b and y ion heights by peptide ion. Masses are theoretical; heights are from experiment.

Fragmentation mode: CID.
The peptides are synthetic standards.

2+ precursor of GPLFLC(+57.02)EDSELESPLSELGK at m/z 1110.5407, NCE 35
<pre>
317.218 21 = y3
415.234 47 = b4
528.318 108 = b5
533.293 77 = y5
601.319 8 = y11++
646.377 29 = y6
688.349 93 = b6
743.430 475 = y7
817.391 71 = b7
830.462 999 = y8
846.885 11 = y15++
903.427 38 = y16++
932.418 260 = b8
959.504 400 = y9
976.961 422 = y17++
1019.450 75 = b9
1033.504 14 = y18++
1072.589 519 = y10
1148.493 192 = b10
1201.631 99 = y11
1261.577 327 = b11
1288.663 411 = y12
1390.620 410 = b12
1403.690 165 = y13
1477.651 378 = b13
1532.733 142 = y14
1574.704 17 = b14
1687.788 54 = b15
1692.763 459 = y15
1774.820 48 = b16
1903.863 62 = b17
1952.916 18 = y17
</pre>

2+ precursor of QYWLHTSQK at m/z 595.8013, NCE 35
<pre>
232.129 64 = y4++
275.171 283 = y2
292.129 236 = b2
357.201 105 = y6++
362.203 448 = y3
415.203 83 = b6++
450.240 795 = y7++
463.251 982 = y4
478.208 624 = b3
522.749 442 = b8++
531.772 747 = y8++
600.310 317 = y5
713.394 753 = y6
728.352 342 = b5
899.473 999 = y7
916.431 183 = b7
1044.490 621 = b8
1062.537 195 = y8
</pre>

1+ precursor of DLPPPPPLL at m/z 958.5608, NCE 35
<pre>
326.171 1 = b3
342.239 7 = y3
423.224 2 = b4
439.292 28 = y4
520.277 2 = b5
536.344 187 = y5
617.329 3 = b6
633.397 77 = y6
714.382 2 = b7
730.450 999 = y7
827.466 16 = b8
843.534 3 = y8
</pre>

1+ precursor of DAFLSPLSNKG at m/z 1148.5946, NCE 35
<pre>
334.140 11 = b3
405.209 69 = y4
447.224 25 = b4
518.293 26 = y5
534.256 83 = b5
615.346 999 = y6
631.309 53 = b6
702.378 416 = y7
744.393 76 = b7
815.462 174 = y8
831.425 86 = b8
945.468 96 = b9
962.531 220 = y9
1033.568 558 = y10
1073.563 84 = b10
</pre>

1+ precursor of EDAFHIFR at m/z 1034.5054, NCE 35
<pre>
435.271 9 = y3
463.182 2 = b4
572.330 25 = y4
600.241 45 = b5
713.325 89 = b6
719.399 11 = y5
790.436 999 = y6
860.394 65 = b7
905.463 84 = y7
</pre>

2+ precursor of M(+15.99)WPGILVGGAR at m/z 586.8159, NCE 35
<pre>
175.119 16 = y1
230.137 1 = y5++
246.156 2 = y2
303.178 6 = y3
334.122 279 = b2
343.221 3 = y7++
360.199 78 = y4
420.259 59 = y9++
431.175 13 = b3
459.267 52 = y5
488.196 13 = b4
513.298 12 = y10++
572.352 113 = y6
601.280 50 = b5
685.436 23 = y7
714.364 32 = b6
742.457 36 = y8
813.433 45 = b7
839.510 999 = y9
870.454 9 = b8
927.476 4 = b9
998.513 7 = b10
1025.589 7 = y10
</pre>

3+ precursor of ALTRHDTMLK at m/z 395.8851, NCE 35
<pre>
147.113 29 = y1
185.128 58 = b2
196.122 2 = y3++
221.642 3 = b4++
246.646 2 = y4++
260.197 10 = y2
286.176 5 = b3
290.172 51 = b5++
304.160 4 = y5++
347.685 64 = b6++
372.689 67 = y6++
391.237 11 = y3
398.209 7 = b7++
442.277 12 = b4
450.740 24 = y7++
463.729 119 = b8++
492.285 127 = y4
501.263 999 = y8++
520.271 75 = b9++
557.805 137 = y9++
579.336 6 = b5
607.312 46 = y5
694.363 5 = b6
744.371 6 = y6
795.411 4 = b7
926.451 10 = b8
</pre>

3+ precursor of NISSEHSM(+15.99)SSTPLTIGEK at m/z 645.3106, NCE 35
<pre>
228.134 53 = b2
274.158 1 = y5++
276.155 1 = y2
315.166 3 = b3
333.177 6 = y3
334.654 1 = b6++
379.226 39 = y7++
402.198 4 = b4
429.750 8 = y8++
446.261 6 = y4
451.687 3 = b8++
473.266 6 = y9++
495.203 6 = b9++
531.241 6 = b5
538.719 9 = b10++
547.309 12 = y5
589.243 28 = b11++
590.300 8 = y11++
633.816 196 = y12++
637.770 6 = b12++
660.393 7 = y6
668.300 1 = b6
694.312 1 = b13++
744.835 4 = b14++
755.332 3 = b7
757.445 96 = y7
766.867 8 = y14++
801.377 3 = b15++
810.383 38 = y15++
829.888 4 = b16++
853.899 999 = y16++
858.493 12 = y8
894.409 7 = b17++
902.367 4 = b8
910.441 9 = y17++
945.525 5 = y9
989.399 15 = b9
1032.557 6 = y10
1076.431 2 = b10
1177.479 9 = b11
1179.593 2 = y11
</pre>

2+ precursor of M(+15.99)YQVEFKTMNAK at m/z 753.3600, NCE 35
<pre>
218.150 39 = y2
311.106 217 = b2
332.193 174 = y3
420.226 34 = y7++
439.165 688 = b3
463.233 155 = y4
471.723 42 = b7++
522.247 60 = b8++
534.281 68 = y9++
538.233 308 = b4
564.281 637 = y5
598.311 360 = y10++
644.789 26 = b10++
667.276 284 = b5
679.842 61 = y11++
680.307 195 = b11++
692.376 479 = y6
814.344 140 = b6
839.444 759 = y7
942.439 98 = b7
968.487 999 = y8
1043.487 64 = b8
1067.555 723 = y9
1174.527 104 = b9
1195.614 238 = y10
1288.570 132 = b10
1358.677 28 = y11
1359.607 137 = b11
</pre>

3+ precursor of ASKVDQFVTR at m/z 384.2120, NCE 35
<pre>
138.587 2 = y2++
159.076 59 = b2
175.119 19 = y1
188.121 35 = y3++
251.137 33 = b5++
261.655 144 = y4++
276.167 336 = y2
287.171 29 = b3
315.166 214 = b6++
325.685 27 = y5++
375.235 999 = y3
386.240 1 = b4
388.701 5 = b7++
432.732 18 = y7++
438.235 93 = b8++
488.759 108 = b9++
496.780 208 = y8++
501.267 40 = b5
522.303 310 = y4
540.296 90 = y9++
629.325 163 = b6
650.362 7 = y5
765.389 1 = y6
776.394 58 = b7
864.457 1 = y7
</pre>

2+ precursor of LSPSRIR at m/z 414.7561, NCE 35
<pre>
175.119 85 = y1
201.123 56 = b2
266.172 7 = y4++
271.158 10 = b5++
288.203 41 = y2
314.698 999 = y5++
358.214 277 = y6++
385.208 24 = b4
444.304 7 = y3
531.336 24 = y4
541.309 42 = b5
628.389 171 = y5
654.393 71 = b6
715.421 24 = y6
</pre>